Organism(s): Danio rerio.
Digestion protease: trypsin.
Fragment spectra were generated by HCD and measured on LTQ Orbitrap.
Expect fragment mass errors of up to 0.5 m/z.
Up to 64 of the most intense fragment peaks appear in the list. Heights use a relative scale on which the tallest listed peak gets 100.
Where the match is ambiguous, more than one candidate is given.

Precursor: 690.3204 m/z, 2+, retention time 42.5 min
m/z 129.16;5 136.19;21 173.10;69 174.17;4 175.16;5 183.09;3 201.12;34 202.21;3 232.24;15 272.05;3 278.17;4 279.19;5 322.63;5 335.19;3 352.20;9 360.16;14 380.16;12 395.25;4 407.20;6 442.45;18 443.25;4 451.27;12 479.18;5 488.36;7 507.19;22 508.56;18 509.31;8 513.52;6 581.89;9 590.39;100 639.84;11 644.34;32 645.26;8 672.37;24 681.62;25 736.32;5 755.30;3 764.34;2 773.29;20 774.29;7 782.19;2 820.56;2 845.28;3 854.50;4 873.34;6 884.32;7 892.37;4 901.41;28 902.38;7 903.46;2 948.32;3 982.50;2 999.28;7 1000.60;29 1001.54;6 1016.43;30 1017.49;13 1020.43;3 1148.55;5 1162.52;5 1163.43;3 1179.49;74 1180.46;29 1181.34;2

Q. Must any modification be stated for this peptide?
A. Yes, the following: oxidation on M12.

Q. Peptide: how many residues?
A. 13 residues long.

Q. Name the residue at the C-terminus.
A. Arginine (R).

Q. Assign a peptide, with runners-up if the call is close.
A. ISAESNDRAGGM[+15.9949]R
Assignment confidence: confident, 98%

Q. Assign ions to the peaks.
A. 590.39 [y11 2+], 1179.49 [y11], 173.10 [a2], 201.12 [b2], 1180.46 [y11 isotope], 681.62 [precursor-H2O 2+], 507.19 [y5], 488.36 [b5], 873.34 [b8], 1162.52 [y11-NH3], 175.16 [y1], 892.37 [y8], 183.09 [b2-H2O], 272.05 [b3], 1163.43 [y11-NH3 isotope]

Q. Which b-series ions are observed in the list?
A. b2, b3, b5 and b8.

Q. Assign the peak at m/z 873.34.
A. Identity of m/z 873.34: b8 - the first 8 residues (ISAESNDR), charge 1+.

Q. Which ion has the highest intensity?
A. That's y11 2+ at m/z 590.39, in other words the last 11 residues (AESNDRAGGMR), charge 2+.